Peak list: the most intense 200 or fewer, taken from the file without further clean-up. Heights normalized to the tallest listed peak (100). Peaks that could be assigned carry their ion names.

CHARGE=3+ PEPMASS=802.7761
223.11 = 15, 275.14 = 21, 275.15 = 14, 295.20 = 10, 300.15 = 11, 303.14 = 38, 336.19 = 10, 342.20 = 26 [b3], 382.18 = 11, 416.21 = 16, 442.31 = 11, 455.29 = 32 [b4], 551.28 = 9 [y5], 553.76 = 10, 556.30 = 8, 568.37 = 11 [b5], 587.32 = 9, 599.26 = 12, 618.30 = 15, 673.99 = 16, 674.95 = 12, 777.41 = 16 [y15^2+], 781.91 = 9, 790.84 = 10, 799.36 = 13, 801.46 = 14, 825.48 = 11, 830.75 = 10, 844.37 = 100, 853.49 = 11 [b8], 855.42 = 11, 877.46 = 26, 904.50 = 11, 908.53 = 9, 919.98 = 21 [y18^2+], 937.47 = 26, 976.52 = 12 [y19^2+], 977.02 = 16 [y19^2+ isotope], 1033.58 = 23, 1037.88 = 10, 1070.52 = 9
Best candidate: DILLLDVAPLTLGIETVGGVM[+15.9949]TK and a sodium ion in place of a proton (+21.982 Da), position not fixed by the fragments (40%) or something unlisted (60%)

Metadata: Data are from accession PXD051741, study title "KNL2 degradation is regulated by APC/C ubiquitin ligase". Organism(s): Arabidopsis thaliana. GS-tagged KNL2 was affinity-purified on IgG magnetic beads from PSB-D cell extracts, separated by SDS-PAGE, and the gel lanes were sliced and digested in-gel with trypsin. Peptides were run on a C18 nanoLC coupled to a maXis plus UHR-QTOF with DDA and CID. Conditions of this sample: extract: IgG bead affinity purification, in-gel tryptic digest. The digest was prepared with trypsin. Measurements were performed with maXis as the instrument.